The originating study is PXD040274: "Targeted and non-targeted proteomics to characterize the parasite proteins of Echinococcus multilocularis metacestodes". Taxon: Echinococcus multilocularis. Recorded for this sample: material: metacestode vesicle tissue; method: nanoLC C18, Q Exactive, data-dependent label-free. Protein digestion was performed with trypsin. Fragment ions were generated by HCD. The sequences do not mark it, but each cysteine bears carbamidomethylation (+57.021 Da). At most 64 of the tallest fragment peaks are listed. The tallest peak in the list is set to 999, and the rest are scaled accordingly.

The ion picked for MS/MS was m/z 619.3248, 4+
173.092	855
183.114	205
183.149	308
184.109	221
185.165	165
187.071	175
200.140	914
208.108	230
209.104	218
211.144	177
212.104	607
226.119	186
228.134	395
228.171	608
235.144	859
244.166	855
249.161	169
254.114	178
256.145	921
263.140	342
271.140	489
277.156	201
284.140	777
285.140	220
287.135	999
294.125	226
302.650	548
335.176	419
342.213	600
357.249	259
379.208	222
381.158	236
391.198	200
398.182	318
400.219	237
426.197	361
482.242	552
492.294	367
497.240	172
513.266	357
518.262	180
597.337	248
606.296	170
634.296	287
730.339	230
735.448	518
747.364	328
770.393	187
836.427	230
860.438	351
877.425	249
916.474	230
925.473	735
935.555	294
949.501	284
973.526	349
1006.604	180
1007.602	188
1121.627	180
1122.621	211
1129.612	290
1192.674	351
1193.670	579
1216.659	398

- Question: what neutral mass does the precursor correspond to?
  M = (m/z − 1.00728) × 4 = 2473.270 Da.

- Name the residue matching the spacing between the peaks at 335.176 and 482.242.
  The gap equals 147.066 and corresponds to phenylalanine (F), which has a residue mass of 147.068.

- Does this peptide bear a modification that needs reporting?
  No, none to report.

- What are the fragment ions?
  {"y17²⁺": 925.473, "b2": 228.171, "b3": 342.213, "y4": 482.242, "y3": 335.176, "y11": 1216.659, "int LLQH": 492.294, "int PNVD": 426.197, "y7": 860.438, "y8": 973.526, "y6": 747.364, "int NPW": 398.182, "y10": 1129.612, "int PNVDAH": 634.296, "y6-NH3": 730.339, "b7": 836.427, "y17-H2O²⁺": 916.474, "int LQH": 379.208, "y14²⁺": 770.393, "b2-NH3": 211.144}

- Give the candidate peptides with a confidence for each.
  1. VKNPWPNVDAHSGVLLQHFGMK (near certain)
Apparently also in the isolation window: TANIYVADASLGAHILPK, charge 3, m/z 618.68; its peaks: b2 173.092, y2 244.166, b3 287.135, y3 357.249, b4 400.219, y7 735.448, y10 1006.604, y11 1121.627, y12 1192.674